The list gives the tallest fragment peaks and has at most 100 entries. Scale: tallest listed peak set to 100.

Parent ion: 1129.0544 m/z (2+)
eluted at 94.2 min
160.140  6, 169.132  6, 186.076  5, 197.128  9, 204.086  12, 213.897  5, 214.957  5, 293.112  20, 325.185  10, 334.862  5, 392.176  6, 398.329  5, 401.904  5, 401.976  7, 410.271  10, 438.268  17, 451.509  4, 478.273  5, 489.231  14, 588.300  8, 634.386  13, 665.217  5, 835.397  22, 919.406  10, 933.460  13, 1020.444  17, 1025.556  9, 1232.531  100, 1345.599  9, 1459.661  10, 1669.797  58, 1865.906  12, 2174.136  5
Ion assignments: 919.406 [y(8)]; 1020.444 [y(9)]; 1232.531 [y(11)]; 1345.599 [y(12)]; 1459.661 [y(13)]; 1669.797 [y(15)]; 835.397 [y(15)++]; 1865.906 [y(17)]; 933.460 [y(17)++]; 293.112 [b(2)]; 392.176 [b(3)]; 489.231 [b(4)]; 588.300 [b(5)]; 1025.556 [b(9)]; 169.132 [internal-VP-CO]; 197.128 [internal-VP]; 325.185 [internal-PLN]; 438.268 [internal-PLNI]; 634.386 [internal-PVPLNI]
Possible sequences: {"YEVPVPLNIPDTPTSSEENR": "fairly high, 90%"}
Modifications: none
Calculated mass: 2256.0910 Da
Precursor mass error: +1.4 ppm
Cleavages seen: 9 of 19
Source protein: Sucrase-isomaltase, intestinal (Sis, F8VQM5)
Order taken from the database: Y1-E2, P6-L7, P10-D11, P13-R20

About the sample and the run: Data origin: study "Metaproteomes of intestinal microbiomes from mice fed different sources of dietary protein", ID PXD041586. Sample conditions: strain: C57BL/6J; material: feces; treatment: 20% casein protein diet. Peptides were produced with trypsin as the protease. Instrument and fragmentation method: Q Exactive HF, HCD.